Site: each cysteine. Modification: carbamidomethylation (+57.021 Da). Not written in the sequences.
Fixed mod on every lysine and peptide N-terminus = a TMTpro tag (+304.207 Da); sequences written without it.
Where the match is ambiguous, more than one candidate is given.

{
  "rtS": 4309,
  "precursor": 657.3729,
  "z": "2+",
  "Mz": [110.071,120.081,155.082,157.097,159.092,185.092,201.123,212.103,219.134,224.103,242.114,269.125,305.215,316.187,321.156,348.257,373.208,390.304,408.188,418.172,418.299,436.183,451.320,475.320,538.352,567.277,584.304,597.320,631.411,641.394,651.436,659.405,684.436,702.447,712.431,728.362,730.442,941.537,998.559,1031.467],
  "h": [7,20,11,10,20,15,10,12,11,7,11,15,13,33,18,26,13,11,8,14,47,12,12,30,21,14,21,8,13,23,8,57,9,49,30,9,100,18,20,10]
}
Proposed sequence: LGPSAPNGPSI 0.99
Mods: only the fixed ones | Calculated monoisotopic mass: 1312.7312 Da | Precursor error: +0.1 ppm | Bonds covered: 7 of 10 | Observed mass: 1312.731 Da
Assignments:
155.082	internal GP
157.097	internal PS-CO
185.092	internal PS
201.123	y2-H2O
212.103	internal PN
219.134	y2
224.103	internal GPS-H2O
242.114	internal GPS
269.125	internal PNG
305.215	cleaved tag
316.187	y3
373.208	y4
390.304	a1
418.299	b1
475.320	b2
567.277	y6-NH3
584.304	y6
631.411	a4
641.394	b4-H2O
659.405	b4
702.447	a5
712.431	b5-H2O
730.442	b5
941.537	b7
998.559	b8

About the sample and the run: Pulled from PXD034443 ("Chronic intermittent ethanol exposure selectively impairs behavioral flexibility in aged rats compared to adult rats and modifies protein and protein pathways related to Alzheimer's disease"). The specimen is from Rattus norvegicus. Proteolysis: trypsin. Note that the instrument was Q Exactive HF.